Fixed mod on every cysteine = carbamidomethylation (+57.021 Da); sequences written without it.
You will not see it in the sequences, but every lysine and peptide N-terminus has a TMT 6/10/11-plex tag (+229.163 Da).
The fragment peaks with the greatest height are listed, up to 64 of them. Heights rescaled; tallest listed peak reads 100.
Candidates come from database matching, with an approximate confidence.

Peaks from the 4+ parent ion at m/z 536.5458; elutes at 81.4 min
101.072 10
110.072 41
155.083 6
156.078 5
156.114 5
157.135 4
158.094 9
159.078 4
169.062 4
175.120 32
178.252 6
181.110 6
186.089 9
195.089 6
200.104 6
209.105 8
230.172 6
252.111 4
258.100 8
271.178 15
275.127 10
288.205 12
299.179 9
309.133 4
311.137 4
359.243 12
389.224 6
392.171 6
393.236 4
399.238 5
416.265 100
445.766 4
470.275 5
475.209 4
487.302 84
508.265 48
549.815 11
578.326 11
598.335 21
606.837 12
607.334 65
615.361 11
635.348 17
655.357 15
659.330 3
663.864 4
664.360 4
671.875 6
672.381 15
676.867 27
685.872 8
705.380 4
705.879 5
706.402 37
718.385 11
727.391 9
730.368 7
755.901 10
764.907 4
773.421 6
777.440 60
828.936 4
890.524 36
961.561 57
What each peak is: [(175.120, "y1 +R"), (288.205, "y2 +L"), (359.243, "y3 +A"), (416.265, "y4 +G"), (487.302, "y5 +A"), (615.361, "y6 +Q"), (672.381, "y7 +G"), (393.236, "b1 +Y"), (508.265, "b2 +D"), (607.334, "b3 +V"), (706.402, "b4 +V"), (777.440, "b5 +A"), (890.524, "b6 +L"), (961.561, "b7 +A"), (549.815, "b8 2+ +H"), (578.326, "b9 2+ +G"), (606.837, "b10 2+ +G"), (635.348, "b11 2+ +G"), (685.872, "b12 2+ +T"), (764.907, "b14 2+ +TG"), (828.936, "b15 2+ +Q"), (158.094, "y1-NH3"), (271.178, "y2-NH3"), (399.238, "y4-NH3"), (470.275, "y5-NH3"), (598.335, "y6-NH3"), (655.357, "y7-NH3"), (676.867, "b12-H2O 2+"), (727.391, "b13-H2O 2+"), (755.901, "b14-H2O 2+"), (159.078, "GT internal"), (181.110, "AH-CO internal"), (186.089, "GQ internal"), (195.089, "HG internal"), (200.104, "QA internal"), (209.105, "AH internal"), (252.111, "HGG internal"), (309.133, "HGGG internal"), (101.072, "imm(Q)"), (110.072, "imm(H)"), (230.172, "cleaved tag")]
Call: YDVVALAHGGGTTGQAGALR (0.99)
Modified residues: only the fixed ones; Precursor error: +7.3 ppm; Intensity explained: 87%; Cleavages seen: 19 of 19; Neutral mass: 2142.154 Da; Order not shown by the fragments: none

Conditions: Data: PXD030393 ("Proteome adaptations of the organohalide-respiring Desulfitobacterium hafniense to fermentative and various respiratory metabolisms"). Organism of origin: Desulfitobacterium hafniense DCB-2. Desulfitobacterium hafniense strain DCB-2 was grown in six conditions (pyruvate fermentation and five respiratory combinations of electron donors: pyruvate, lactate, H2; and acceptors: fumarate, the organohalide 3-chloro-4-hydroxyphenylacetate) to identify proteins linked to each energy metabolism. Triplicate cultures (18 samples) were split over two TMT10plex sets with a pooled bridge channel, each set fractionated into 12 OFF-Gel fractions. Recorded for this sample: strain: DCB-2; material: cells; extract: OFF-Gel peptide fraction; fraction: 10. The digesting enzyme was trypsin. Instrument = Orbitrap Fusion Lumos; fragmentation = HCD.